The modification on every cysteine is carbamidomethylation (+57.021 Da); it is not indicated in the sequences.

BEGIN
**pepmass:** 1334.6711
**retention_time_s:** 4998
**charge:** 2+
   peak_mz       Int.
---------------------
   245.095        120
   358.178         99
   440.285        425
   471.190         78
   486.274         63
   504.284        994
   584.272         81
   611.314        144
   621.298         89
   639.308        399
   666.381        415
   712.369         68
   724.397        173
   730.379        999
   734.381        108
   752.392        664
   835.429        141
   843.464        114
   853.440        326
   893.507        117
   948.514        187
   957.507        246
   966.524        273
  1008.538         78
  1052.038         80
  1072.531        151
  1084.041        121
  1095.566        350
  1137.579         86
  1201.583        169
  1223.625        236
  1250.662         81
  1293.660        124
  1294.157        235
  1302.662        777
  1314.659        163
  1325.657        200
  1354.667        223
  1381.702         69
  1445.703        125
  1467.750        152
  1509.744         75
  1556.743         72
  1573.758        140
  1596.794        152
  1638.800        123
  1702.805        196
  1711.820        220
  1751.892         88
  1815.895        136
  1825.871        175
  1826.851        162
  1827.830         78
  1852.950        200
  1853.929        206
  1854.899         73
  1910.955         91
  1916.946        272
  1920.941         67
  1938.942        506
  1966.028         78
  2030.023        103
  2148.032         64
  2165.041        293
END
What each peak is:
504.284 → y4
730.379 → y6 +PE
843.464 → y7 +L
957.507 → y8 +N
1072.531 → y9 +D
1201.583 → y10 +E
1314.659 → y11 +L
1445.703 → y12 +M
1573.758 → y13 +Q
1702.805 → y14 +E
1815.895 → y15 +L
1916.946 → y16 +T
2030.023 → y17 +L
1084.041 → y18++ +H
639.308 → b6
752.392 → b7 +L
853.440 → b8 +T
966.524 → b9 +L
1095.566 → b10 +E
1223.625 → b11 +Q
1354.667 → b12 +M
1467.750 → b13 +L
734.381 → b13++
1596.794 → b14 +E
1711.820 → b15 +D
1825.871 → b16 +N
1938.942 → b17 +L
2165.041 → b19 +PE
440.285 → y4-CH4SO
486.274 → y4-H2O
666.381 → y6-CH4SO
712.369 → y6-H2O
893.507 → y8-CH4SO
1008.538 → y9-CH4SO
1137.579 → y10-CH4SO
1250.662 → y11-CH4SO
1381.702 → y12-CH4SO
1556.743 → y13-NH3
1638.800 → y14-CH4SO
1751.892 → y15-CH4SO
1966.028 → y17-CH4SO
1052.038 → y18-CH4SO++
621.298 → b6-H2O
835.429 → b8-H2O
948.514 → b9-H2O
1920.941 → b17-H2O
2148.032 → b19-NH3
611.314 → a6
724.397 → a7
1910.955 → a17
1302.662 → precursor-CH4SO++
1325.657 → precursor-H2O++
245.095 → PM(ox) internal
358.178 → PM(ox)L internal
471.190 → PEPM(ox) internal
584.272 → PEPM(ox)L internal
Candidates:
  TTGLEHLTLEQMLEDNLPEPM(ox)LK	near certain, 99%
PTMs: oxidation on M21
Intensity explained: 91%
Bonds covered: 14 of 22
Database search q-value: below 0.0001
Organism: Nasonia vitripennis
Neutral mass: 2667.328 Da
Stretches of unproven order: T1-E5, P18-E19, P20-K23

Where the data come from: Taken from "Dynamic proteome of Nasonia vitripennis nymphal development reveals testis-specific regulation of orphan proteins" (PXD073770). The sample under study is from Nasonia vitripennis. The enzyme used for digestion was trypsin. Measurements were performed with Q Exactive HF as the instrument.